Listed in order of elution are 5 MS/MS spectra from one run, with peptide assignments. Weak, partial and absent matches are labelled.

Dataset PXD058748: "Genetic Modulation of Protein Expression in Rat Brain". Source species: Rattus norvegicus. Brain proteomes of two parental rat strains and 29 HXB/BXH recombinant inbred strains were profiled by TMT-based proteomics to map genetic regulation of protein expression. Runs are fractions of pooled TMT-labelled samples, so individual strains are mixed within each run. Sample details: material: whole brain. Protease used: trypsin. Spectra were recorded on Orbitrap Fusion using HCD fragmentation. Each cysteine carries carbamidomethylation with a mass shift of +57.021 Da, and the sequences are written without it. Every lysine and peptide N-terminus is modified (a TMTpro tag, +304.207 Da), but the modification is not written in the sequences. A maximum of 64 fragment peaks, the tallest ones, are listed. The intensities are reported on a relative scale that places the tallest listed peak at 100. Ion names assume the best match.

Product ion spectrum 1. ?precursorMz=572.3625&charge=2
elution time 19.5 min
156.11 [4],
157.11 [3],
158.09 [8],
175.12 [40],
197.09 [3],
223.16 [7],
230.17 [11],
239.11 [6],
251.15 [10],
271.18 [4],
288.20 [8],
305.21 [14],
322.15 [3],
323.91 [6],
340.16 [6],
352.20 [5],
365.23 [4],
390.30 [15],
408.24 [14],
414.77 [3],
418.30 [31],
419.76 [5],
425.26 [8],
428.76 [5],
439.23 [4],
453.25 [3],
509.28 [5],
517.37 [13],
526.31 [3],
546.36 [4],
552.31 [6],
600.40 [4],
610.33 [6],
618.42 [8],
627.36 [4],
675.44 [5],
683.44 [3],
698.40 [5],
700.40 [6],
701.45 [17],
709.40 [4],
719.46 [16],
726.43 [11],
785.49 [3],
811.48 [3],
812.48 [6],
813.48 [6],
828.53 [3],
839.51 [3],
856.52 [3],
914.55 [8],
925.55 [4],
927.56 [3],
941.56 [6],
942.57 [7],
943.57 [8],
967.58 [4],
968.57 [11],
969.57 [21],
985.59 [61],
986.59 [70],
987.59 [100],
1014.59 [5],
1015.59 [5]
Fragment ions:
y1+	175.12
b1+	418.30
b4-H2O+	701.45
b4+	719.46
a1+	390.30
whole tag	305.21
y3-NH3+	408.24
b2+	517.37
y6+	726.43
b3+	618.42
y1-NH3+	158.09
y2+	288.20
y3+	425.26
TTH internal	340.16
y5-NH3+	610.33
THI internal	352.20
b5++	428.76
b5-H2O++	419.76
y4-NH3+	509.28
VTTH internal	439.23
y5+	627.36
y2-NH3+	271.18
b3-H2O+	600.40
y6-NH3+	709.40
TTHI internal	453.25
y4+	526.31
y1-H2O+	157.11
TTH-H2O internal	322.15
b5+	856.52
a5+	828.53
Rank 1: IVTTHIR, strong
Precursor error: +0.7 ppm; Backbone bonds with an ion: 6 of 6; Protein: Dynamin-1 (Dnm1, P21575); Protein's organism: Rattus norvegicus

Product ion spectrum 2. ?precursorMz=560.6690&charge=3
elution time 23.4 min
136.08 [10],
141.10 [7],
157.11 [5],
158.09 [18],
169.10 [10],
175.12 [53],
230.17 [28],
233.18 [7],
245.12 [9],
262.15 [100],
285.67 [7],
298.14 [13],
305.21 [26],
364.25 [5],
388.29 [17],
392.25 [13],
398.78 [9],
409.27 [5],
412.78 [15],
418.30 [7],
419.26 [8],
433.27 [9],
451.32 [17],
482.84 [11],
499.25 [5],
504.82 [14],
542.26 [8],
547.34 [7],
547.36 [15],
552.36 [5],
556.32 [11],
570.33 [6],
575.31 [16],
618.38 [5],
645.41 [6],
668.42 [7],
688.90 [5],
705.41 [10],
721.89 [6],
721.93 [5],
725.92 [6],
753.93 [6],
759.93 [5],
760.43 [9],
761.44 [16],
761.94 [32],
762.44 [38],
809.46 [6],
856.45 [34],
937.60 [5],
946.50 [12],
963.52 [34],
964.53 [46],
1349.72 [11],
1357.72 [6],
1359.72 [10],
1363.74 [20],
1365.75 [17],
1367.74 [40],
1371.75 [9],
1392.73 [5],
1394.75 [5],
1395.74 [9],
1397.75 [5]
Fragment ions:
y2+	262.15
y1+	175.12
y8+	856.45
whole tag	305.21
y1-NH3+	158.09
b2++	412.78
b4++	504.82
PAE internal	298.14
b1+	392.25
y2-NH3+	245.12
y5-NH3+	542.26
b7++	645.41
b5-H2O++	552.36
y1-H2O+	157.11
a1+	364.25
Rank 1: SKPSLPAESR, strong
Precursor error: -0.7 ppm; Backbone bonds with an ion: 6 of 9; Protein: Serine and arginine rich splicing factor 4 (Srsf4, G3V798); Protein's organism: Rattus norvegicus

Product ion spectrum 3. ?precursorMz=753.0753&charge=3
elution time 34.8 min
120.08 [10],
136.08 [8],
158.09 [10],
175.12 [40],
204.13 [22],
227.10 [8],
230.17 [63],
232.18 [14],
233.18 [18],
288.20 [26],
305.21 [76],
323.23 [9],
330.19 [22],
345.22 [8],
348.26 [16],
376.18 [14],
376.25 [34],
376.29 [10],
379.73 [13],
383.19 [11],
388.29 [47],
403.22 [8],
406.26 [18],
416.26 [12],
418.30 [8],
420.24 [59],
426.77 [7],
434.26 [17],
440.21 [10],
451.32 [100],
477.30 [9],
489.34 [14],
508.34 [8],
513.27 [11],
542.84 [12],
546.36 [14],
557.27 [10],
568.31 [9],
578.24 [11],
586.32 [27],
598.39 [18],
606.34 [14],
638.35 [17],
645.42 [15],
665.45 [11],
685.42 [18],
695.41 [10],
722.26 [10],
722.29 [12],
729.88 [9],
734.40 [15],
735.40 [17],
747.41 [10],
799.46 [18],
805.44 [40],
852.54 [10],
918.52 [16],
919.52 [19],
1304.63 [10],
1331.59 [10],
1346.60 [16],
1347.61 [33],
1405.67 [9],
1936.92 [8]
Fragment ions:
y1+	451.32
whole tag	305.21
b1+	420.24
y4+	799.46
y2+	598.39
y3+	685.42
imm(F)	120.08
b2+	852.54
y9+	1405.67
b7++	729.88
imm(Y)	136.08
b2++	426.77
Rank 1: DKPYACDNSFK, strong
Precursor error: +0.5 ppm; Backbone bonds with an ion: 6 of 10; Protein: Double PHD fingers 2 (Dpf2, A0ABK0LDI8); Protein's organism: Rattus norvegicus

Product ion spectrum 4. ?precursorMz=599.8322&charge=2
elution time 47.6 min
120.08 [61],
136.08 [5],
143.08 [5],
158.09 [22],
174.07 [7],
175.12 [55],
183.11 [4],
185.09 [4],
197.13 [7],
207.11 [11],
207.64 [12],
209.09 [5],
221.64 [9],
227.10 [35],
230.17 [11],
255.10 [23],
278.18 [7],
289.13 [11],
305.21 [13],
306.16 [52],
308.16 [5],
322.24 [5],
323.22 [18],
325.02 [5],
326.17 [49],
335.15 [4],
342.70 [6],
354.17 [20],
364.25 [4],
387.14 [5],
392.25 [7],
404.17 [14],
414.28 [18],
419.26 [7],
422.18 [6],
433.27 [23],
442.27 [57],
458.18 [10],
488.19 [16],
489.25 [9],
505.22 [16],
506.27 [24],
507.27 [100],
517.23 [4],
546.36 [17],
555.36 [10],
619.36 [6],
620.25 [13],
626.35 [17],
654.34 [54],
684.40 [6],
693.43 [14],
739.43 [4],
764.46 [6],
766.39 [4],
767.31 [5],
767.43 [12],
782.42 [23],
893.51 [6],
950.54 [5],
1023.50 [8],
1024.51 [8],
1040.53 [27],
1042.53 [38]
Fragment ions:
imm(F)	120.08
y1+	175.12
y2+	306.16
b1+	433.27
y1-NH3+	158.09
b2+	546.36
b3+	693.43
whole tag	305.21
y2-NH3+	289.13
b4+	764.46
b5+	893.51
y6+	766.39
Rank 1: QLFAEMR, moderate

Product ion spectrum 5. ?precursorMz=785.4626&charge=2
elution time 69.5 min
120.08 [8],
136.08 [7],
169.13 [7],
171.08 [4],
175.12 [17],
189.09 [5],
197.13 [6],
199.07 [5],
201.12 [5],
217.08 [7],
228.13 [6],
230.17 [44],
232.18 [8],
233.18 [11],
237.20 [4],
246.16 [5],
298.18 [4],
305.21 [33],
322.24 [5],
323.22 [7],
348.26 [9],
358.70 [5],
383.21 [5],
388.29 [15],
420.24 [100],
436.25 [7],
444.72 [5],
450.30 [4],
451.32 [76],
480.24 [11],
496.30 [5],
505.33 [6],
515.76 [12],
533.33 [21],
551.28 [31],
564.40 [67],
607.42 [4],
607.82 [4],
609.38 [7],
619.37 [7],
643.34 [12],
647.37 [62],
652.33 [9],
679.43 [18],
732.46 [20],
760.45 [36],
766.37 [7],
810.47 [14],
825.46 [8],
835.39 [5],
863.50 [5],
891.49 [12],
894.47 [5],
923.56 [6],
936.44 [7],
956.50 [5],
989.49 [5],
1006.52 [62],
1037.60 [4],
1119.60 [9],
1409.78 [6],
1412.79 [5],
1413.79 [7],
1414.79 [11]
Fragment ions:
b1+	420.24
y1+	451.32
y2+	564.40
b3+	647.37
b6+	1006.52
b4+	760.45
whole tag	305.21
b2+	533.33
a4+	732.46
y3+	679.43
y4+	810.47
b5+	891.49
b7+	1119.60
a3+	619.37
a2+	505.33
LN internal	228.13
y5+	923.56
b6-NH3+	989.49
a5+	863.50
y6+	1037.60
Rank 1: DLNLMDIK, strong
Precursor error: +0.9 ppm; Backbone bonds with an ion: 7 of 7